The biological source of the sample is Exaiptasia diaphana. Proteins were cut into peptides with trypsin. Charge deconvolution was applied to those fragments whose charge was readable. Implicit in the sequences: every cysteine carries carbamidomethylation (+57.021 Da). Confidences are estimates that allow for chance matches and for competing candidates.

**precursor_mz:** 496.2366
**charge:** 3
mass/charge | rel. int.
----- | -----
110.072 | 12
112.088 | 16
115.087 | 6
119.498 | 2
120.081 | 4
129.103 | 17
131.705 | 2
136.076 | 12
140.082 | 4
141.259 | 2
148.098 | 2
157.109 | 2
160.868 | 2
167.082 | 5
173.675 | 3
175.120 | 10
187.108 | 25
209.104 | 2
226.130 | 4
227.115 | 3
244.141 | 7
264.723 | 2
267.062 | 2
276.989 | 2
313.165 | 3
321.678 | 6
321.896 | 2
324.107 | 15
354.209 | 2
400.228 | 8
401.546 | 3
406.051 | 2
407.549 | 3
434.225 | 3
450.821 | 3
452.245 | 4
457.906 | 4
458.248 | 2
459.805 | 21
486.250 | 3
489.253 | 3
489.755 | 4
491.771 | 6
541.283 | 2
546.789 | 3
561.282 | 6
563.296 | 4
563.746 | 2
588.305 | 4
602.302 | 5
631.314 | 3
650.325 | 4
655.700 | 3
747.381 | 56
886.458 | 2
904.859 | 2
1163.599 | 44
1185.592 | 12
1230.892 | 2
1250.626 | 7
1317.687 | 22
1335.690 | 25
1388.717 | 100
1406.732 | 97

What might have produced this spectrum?
RS[+79.9663]PYRPSYGRPA
Probability correct: 99%

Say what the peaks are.
187.108 [y2 +PA], 400.228 [y4 +GR], 563.296 [y5 +Y], 650.325 [y6 +S], 747.381 [y7 +P], 452.245 [y8++ +R], 1163.599 [y10 +PY], 324.107 [b2 +RS[+79.9663]], 886.458 [y8-NH3], 226.130 [b2-H3PO4], 486.250 [b4-H3PO4], 321.678 [b5-H3PO4++], 563.746 [b9-H2O++], 561.282 [internal PSYGR], 112.088 [Imm-R-NH3], 136.076 [Imm-Y]

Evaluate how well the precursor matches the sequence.
A theoretical m/z of 496.2365 puts the error at +0.1 ppm.